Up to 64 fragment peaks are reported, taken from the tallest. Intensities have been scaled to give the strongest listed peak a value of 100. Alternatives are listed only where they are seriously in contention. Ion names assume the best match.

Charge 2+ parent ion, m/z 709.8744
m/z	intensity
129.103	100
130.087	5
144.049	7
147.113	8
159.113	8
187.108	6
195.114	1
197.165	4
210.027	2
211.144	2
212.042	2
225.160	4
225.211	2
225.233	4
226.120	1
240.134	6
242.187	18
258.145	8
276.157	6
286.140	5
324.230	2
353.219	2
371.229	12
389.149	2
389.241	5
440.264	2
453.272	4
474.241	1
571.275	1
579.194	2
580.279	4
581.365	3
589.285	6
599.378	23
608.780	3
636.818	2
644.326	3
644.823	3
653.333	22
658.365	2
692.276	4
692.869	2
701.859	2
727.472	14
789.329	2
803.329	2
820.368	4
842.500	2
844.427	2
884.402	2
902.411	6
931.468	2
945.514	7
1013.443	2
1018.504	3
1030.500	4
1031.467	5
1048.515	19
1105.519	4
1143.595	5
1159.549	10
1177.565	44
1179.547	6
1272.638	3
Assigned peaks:
147.113	y_1 +K
276.157	y_2 +E
389.241	y_3 +L
599.378	y_5 +PL
727.472	y_6 +K
842.500	y_7 +D
945.514	y_8 +C
1048.515	y_9 +C
1177.565	y_10 +E
589.285	y_10++
653.333	y_11++ +K
242.187	b_2 +LK
371.229	b_3 +E
474.241	b_4 +C
692.276	b_6 +CD
820.368	b_7 +K
1030.500	b_9 +PL
1143.595	b_10 +L
1272.638	b_11 +E
636.818	b_11++
129.103	y_1-H2O
130.087	y_1-NH3
258.145	y_2-H2O
581.365	y_5-H2O
1159.549	y_10-H2O
580.279	y_10-H2O++
644.326	y_11-H2O++
644.823	y_11-NH3++
225.160	b_2-NH3
353.219	b_3-H2O
211.144	int(PL)
324.230	int(PLL)
453.272	int(PLLE)
Best hit: LKECCDKPLLEK
Certainty: 99%
Other candidates: none in contention
Mods: none; Molecular formula: C61H107N15O19S2; Mass error: +2.4 ppm; Matched intensity: 79%; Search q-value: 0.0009; Source protein: Albumin (ALB, P02769); Location: 298-309; Protein's organism: Bos taurus

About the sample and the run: The sample originates from Homo sapiens. Protein cleavage by trypsin. Fragmentation: HCD; instrument: Q Exactive HF.